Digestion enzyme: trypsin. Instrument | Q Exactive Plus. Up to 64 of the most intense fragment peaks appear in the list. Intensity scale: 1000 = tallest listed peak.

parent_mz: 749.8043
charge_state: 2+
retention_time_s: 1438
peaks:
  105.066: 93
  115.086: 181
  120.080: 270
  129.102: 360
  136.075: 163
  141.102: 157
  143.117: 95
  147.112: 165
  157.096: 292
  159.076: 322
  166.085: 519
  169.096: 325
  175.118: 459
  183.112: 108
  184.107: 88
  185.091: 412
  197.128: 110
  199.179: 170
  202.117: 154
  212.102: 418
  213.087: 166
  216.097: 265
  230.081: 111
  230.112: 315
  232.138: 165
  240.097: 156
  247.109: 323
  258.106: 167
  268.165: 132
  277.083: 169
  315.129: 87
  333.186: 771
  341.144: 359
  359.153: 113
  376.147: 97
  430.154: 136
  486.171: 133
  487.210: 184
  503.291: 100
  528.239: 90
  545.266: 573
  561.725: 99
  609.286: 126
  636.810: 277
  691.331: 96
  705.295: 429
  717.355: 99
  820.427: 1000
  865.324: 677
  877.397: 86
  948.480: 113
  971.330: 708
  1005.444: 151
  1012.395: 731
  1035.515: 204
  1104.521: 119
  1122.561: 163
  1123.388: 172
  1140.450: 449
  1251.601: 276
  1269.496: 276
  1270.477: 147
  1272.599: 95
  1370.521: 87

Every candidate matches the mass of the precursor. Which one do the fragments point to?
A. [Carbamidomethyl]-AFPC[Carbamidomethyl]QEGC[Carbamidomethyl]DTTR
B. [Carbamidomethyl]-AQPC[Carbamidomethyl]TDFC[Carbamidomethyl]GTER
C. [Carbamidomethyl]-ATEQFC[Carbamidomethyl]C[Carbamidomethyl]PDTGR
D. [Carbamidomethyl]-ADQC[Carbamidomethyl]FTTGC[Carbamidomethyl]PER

[Carbamidomethyl]-ATEQFC[Carbamidomethyl]C[Carbamidomethyl]PDTGR, candidate C.

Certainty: good, 85%
Fragment matches: immonium F = 120.08 | internal TG = 159.08 | y1 = 175.12 | internal PD-CO = 185.09 | a2 = 202.12 | b2-H2O = 212.10 | internal PD = 213.09 | b2 = 230.11 | y2 = 232.14 | internal EQ-H2O = 240.10 | internal EQ = 258.11 | y3 = 333.19 | b3-H2O = 341.14 | b3 = 359.15 | b4 = 487.21 | y5-NH3 = 528.24 | y5 = 545.27 | y9-H2O++ = 561.73 | y6 = 705.30 | y7 = 865.32 | y8 = 1012.40 | y9 = 1140.45 | y10 = 1269.50 | y11 = 1370.52